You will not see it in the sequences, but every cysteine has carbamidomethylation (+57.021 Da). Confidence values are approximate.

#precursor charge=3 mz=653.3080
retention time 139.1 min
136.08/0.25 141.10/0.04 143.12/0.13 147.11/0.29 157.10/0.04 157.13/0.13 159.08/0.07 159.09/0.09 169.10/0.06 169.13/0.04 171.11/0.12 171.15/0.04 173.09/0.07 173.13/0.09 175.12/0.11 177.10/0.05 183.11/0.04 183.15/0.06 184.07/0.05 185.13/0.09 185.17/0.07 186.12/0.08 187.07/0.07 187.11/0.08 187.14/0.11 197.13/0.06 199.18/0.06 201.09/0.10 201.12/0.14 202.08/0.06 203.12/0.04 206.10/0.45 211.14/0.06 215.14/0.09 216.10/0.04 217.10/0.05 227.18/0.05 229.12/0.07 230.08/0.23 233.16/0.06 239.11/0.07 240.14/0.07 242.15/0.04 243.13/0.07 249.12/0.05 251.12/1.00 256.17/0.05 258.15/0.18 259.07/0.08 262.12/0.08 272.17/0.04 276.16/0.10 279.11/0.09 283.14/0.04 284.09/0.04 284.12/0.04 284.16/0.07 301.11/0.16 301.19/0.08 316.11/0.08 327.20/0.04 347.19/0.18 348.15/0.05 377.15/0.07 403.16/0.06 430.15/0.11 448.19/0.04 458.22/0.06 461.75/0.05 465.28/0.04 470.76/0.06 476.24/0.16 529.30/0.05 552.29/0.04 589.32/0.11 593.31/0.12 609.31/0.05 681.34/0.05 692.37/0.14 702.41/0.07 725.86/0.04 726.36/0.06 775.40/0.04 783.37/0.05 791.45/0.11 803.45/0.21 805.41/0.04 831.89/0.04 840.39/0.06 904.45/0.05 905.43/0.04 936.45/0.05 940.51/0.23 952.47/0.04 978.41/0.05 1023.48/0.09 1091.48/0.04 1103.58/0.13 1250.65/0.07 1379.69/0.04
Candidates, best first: {"MFNDAEFYHTLIEAEK": "99%"}
Modified residues: none
Formula: C89H128N20O28S
Calculated monoisotopic mass: 1956.8928 Da
Mass error: +4.8 ppm
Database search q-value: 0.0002
From protein: Gamma-glutamyltranspeptidase 1 (CELE_Y7A9A.1, O18256)
Taxon: Caenorhabditis elegans
Measured neutral mass: 1956.902 Da
Residues whose order the peaks leave open: M1-F2
Assignments: 147.11 (y1), 276.16 (y2), 347.19 (y3), 476.24 (y4), 589.32 (y5), 702.41 (y6), 803.45 (y7), 940.51 (y8), 470.76 (y8^2+), 1103.58 (y9), 552.29 (y9^2+), 1250.65 (y10), 1379.69 (y11), 725.86 (y12^2+), 783.37 (y13^2+), 840.39 (y14^2+), 279.11 (b2), 258.15 (y2-H2O), 458.22 (y4-H2O), 461.75 (y8-H2O^2+), 681.34 (y11-H2O^2+), 831.89 (y14-NH3^2+), 905.43 (y15-NH3^2+), 251.12 (a2), 301.11 (int NDA), 316.11 (int DAE), 348.15 (int AEF), 377.15 (int FND), 430.15 (int NDAE), 465.28 (int HTLI), 136.08 (immonium Y), 726.36 (y12^2+ isotope)

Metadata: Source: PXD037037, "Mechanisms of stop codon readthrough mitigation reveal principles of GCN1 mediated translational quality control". Species listed for the study: Caenorhabditis elegans and Homo sapiens. The digest was prepared with trypsin. Instrument: Q Exactive HF; fragmentation: HCD.